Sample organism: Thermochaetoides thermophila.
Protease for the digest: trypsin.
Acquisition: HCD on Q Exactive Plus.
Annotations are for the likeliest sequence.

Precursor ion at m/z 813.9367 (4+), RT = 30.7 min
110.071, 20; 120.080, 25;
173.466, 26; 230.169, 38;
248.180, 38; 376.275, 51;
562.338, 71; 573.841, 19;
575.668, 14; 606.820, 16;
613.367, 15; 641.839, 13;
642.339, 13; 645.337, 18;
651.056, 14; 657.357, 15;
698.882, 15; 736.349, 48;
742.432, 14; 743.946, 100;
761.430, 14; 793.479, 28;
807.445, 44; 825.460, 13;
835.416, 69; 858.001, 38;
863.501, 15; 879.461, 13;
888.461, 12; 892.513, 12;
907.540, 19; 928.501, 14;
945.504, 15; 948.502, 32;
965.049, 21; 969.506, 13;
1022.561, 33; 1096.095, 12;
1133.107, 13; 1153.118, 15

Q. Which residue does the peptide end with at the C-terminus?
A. Lysine, written K.

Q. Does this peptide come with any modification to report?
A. Yes. On the peptide: a TMT 6/10/11-plex tag on the N-terminus, carbamidomethylation on C5, a TMT 6/10/11-plex tag on K16, deamidation on N18 and a TMT 6/10/11-plex tag on K23.

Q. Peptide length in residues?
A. 23 amino acid residues.

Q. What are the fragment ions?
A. 376.28: y1 +K[TMT6plex] | 562.34: y3 +GE | 743.95: y9++ | 793.48: y10++ +V | 858.00: y11++ +E | 907.54: y12++ +V | 965.05: y13++ +D | 1022.56: y14++ +D | 1096.10: y15++ +F | 1153.12: y16++ +N | 736.35: b5 | 835.42: b6 +V | 948.50: b7 +L | 120.08: Imm-F | 230.17: whole tag

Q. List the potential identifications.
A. [TMT6plex]-ASSTC[Carbamidomethyl]VLNFDDVEVPK[TMT6plex]EN[Deamidated]LLGEK[TMT6plex], 0.90